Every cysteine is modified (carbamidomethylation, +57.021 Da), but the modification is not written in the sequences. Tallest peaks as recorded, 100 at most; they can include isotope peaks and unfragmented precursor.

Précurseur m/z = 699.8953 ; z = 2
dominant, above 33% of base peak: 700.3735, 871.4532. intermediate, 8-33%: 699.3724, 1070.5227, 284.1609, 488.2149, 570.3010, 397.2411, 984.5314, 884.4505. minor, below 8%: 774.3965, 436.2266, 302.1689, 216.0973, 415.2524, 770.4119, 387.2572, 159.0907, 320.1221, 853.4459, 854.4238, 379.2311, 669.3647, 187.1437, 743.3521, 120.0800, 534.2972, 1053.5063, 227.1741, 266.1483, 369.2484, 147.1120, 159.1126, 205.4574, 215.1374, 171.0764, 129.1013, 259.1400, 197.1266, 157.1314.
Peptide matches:
* ISTIIPPTNDLSK - 0.90
Modified residues: none
Chemical formula: C62H107N15O21
Theoretical neutral mass: 1397.7766 Da
Explained intensity: 44%
Bonds covered: 5 of 12
Species: Trichoplusia ni
Observed mass: 1397.776 Da
Order not shown by the fragments: I1-T3, P7-S12
Assignments: 871.4532 is y8, 284.1609 is b3-18, 397.2411 is b4-18, 984.5314 is y9, 774.3965 is y7, 436.2266 is y8(2+), 302.1689 is b3, 216.0973 is internal TN, 415.2524 is b4, 387.2572 is a4, 853.4459 is y8-18, 854.4238 is y8-17, 187.1437 is internal TI-28, 227.1741 is internal II, 147.1120 is y1, 215.1374 is internal TI, 129.1013 is y1-18, 197.1266 is internal TI-18

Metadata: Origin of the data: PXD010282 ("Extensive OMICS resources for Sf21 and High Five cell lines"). The study covers Spodoptera frugiperda and Trichoplusia ni. Sample conditions: strain: High Five; material: cells; extract: tryptic peptides, high pH reversed-phase prefractionated; method: MaxQuant Andromeda peak list, HCD FTMS. Cleavage enzyme: trypsin. Where isotope peaks gave a fragment's charge, it was converted to its singly charged m/z.